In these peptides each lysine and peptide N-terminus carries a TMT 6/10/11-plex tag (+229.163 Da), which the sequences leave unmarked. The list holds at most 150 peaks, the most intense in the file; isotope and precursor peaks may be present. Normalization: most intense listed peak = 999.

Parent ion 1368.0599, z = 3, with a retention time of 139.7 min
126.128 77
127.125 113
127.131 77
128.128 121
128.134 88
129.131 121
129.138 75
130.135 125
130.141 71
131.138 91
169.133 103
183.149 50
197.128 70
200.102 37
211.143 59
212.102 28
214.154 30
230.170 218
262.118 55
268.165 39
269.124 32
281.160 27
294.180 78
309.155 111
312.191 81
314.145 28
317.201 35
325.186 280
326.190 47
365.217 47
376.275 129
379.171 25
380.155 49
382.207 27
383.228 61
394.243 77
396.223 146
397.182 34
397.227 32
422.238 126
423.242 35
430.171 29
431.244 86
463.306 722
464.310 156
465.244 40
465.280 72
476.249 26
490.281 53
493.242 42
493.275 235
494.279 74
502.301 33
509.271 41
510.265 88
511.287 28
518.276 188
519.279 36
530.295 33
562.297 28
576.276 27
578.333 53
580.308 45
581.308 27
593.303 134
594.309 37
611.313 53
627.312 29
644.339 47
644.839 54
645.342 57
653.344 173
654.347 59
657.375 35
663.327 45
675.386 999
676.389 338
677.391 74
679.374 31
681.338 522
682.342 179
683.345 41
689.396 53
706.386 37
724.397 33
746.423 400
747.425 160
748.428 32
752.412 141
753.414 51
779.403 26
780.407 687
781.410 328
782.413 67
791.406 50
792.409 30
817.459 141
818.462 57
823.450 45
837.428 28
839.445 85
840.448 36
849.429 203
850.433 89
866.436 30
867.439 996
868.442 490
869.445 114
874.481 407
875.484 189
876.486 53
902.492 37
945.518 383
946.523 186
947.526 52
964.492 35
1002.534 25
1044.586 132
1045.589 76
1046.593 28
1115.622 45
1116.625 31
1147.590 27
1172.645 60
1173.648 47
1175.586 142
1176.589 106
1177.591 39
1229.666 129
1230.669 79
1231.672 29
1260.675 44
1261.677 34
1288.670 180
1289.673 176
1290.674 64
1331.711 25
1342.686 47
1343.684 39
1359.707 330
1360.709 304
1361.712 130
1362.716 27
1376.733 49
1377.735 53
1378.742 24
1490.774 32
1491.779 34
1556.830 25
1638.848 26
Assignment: SNSYVSPPNLAPVQANTLPLTAFNFGGAVAGAAPDSK, probability 99%
Formula: C179[13C]8H291N45[15N]2O56
Explained intensity: 91%
Cleavages seen: 24 of 36
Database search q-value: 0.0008
Protein: 2-oxoglutarate dehydrogenase, mitochondrial (Ogdh1, A8JNU6)
Order not fixed by the main ion series: P8-N9, P12-F23
Peaks accounted for:
y4 675.39
b6 867.44
y2 463.31
b5 780.41
b4 681.34
b6 iso1 868.44
y7 874.48
y5 746.42
y8 945.52
y4 iso1 676.39
b11 1359.71
b5 iso1 781.41
b11 iso1 1360.71
internal PNL 325.19
internal PPNLA 493.28
whole tag 230.17
b6-H2O 849.43
y7 iso1 875.48
b3 518.28
y8 iso1 946.52
b10 1288.67
b4 iso1 682.34
b10 iso1 1289.67
a4 653.34
y5 iso1 747.43
y2 iso1 464.31
internal PNLA 396.22
b9 1175.59
a5 752.41
y6 817.46
y9 1044.59
b11 iso2 1361.71
y1 376.28
y12 1229.67
internal PPNL 422.24
tag reporter 130.14
tag reporter 129.13
tag reporter 128.13
b6 iso2 869.45
tag reporter 127.13
internal PPN 309.16
b9 iso1 1176.59
internal PV-CO 169.13
tag reporter 131.14
b6-H2O iso1 850.43
tag reporter 128.13
internal PVQAN 510.27
b2 431.24
a6 839.45
internal TLP 312.19
y12 iso1 1230.67
internal TLP-H2O 294.18
tag reporter 127.13
tag reporter 126.13
y9 iso1 1045.59
tag reporter 129.14
y4 iso2 677.39
internal PPNLA iso1 494.28
tag reporter 130.14
internal PV 197.13
b5 iso2 782.41
b10 iso2 1290.67
internal PLTA 383.23
y11 1172.65
internal LP 211.14
a4 iso1 654.35
y6 iso1 818.46
internal FN 262.12
a3 490.28
y7 iso2 876.49
y13 iso1 1377.74
y3 578.33
internal PVQANT 611.31
y8 iso2 947.53
a5 iso1 753.41
internal LP-CO 183.15
y13 1376.73
internal PLTAFN 644.34
y11 iso1 1173.65
b11-NH3 1342.69
internal PNL iso1 326.19
y10 1115.62
b4-H2O 663.33
a10 1260.68
b4 iso2 683.35
b9 iso2 1177.59
internal APV 268.17
b11-NH3 iso1 1343.68
internal QA 200.10
b3 iso1 519.28
a6 iso1 840.45
internal PPNL iso1 423.24
b1 317.20
y4-H2O 657.38
b7 964.49
a10 iso1 1261.68
y14 iso1 1491.78
internal PLTAF 530.30
y5 iso2 748.43
y14 1490.77
internal PNLA iso1 397.23
y10 iso1 1116.63
y12 iso2 1231.67
internal QAN 314.15
internal PN 212.10
y9 iso2 1046.59
y3-NH3^2 281.16
a9 1147.59
b11 iso3 1362.72
a11 1331.71
y13 iso2 1378.74

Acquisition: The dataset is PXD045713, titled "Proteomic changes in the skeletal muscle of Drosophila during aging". The biological material was derived from Drosophila melanogaster. The digest was prepared with trypsin. The instrument in this experiment was Orbitrap Fusion; ions were fragmented by HCD.